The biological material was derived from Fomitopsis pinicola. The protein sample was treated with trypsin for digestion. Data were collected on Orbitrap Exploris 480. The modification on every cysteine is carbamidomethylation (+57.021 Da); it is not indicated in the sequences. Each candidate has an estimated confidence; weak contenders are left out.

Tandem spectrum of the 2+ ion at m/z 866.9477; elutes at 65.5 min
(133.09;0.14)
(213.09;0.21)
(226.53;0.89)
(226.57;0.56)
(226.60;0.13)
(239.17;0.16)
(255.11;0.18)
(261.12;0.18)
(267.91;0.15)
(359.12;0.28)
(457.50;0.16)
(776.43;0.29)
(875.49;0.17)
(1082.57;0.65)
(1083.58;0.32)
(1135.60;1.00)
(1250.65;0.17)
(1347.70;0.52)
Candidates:
1. IGGGTPDPYVSLSLSNR (confidence 90%)
Calculated monoisotopic mass: 1731.8792 Da
Matched intensity: 35%
Bond coverage: 5 of 16
Protein: Tricalbin (FOMPIDRAFT_1157566, S8G238)
Neutral mass: 1731.881 Da
Peak assignments:
776.43,y7
875.49,y8
1135.60,y10
1250.65,y11
1347.70,y12